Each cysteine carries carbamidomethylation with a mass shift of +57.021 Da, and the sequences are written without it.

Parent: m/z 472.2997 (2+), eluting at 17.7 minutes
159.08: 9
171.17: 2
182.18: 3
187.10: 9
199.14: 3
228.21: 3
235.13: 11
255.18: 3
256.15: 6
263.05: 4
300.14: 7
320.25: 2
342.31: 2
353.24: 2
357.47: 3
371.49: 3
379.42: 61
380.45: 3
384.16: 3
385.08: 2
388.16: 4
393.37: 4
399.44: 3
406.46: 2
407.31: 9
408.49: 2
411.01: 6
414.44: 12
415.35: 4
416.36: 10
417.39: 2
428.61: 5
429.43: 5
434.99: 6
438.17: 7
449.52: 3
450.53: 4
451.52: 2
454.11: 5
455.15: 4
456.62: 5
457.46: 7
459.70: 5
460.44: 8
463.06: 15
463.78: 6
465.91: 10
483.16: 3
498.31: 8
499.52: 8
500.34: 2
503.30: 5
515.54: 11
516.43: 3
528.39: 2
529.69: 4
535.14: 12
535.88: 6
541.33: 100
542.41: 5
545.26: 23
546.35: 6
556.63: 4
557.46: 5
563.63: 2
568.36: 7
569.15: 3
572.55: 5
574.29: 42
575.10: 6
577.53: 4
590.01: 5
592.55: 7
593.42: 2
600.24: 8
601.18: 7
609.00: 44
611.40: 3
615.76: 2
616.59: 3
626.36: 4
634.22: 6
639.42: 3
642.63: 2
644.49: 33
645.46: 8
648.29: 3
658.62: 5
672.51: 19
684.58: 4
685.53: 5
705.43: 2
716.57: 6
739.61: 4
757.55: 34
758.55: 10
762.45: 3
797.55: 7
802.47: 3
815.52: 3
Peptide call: SVIVERLK
Certainty: 0.99
Other candidates: nothing close
PTMs: none
Theoretical neutral mass: 942.5862 Da
Intensity explained: 27%
Cleavages seen: 5 of 7
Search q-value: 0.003
From protein: Chaperonin GroEL (groEL, P28598)
Residues: 460-467
Protein's organism: Bacillus subtilis
Cleavage: one end was not made by the enzyme
Marked peaks: [(416.36, "y3"), (545.26, "y4"), (644.49, "y5"), (757.55, "y6"), (379.42, "y6 2+"), (187.10, "b2"), (300.14, "b3"), (797.55, "b7"), (159.08, "a2"), (417.39, "y3 iso1"), (546.35, "y4 iso1"), (645.46, "y5 iso1"), (758.55, "y6 iso1")]

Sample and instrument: The sample derives from Bacillus subtilis subsp. subtilis str. 168. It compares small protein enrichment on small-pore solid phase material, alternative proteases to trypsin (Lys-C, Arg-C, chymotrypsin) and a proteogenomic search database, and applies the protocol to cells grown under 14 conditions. Cells sonicated; optional small-protein enrichment on 8.5 nm pore styrene-divinylbenzene resin; TCEP/iodoacetamide; digestion with trypsin, Lys-C or Arg-C (RapiGest in main experiment); C18 tips; nanoLC C18 20 cm; top20 CID on Orbitrap Elite or top10 HCD on Q Exactive. Sample conditions: strain: 168 trp+; material: cells (intracellular proteins); extract: Lys-C digest; method: LTQ Orbitrap Elite, CID. Enzymatic digestion was performed using trypsin. Note that fragmentation was by CID. Fragment tolerance: 0.5 m/z.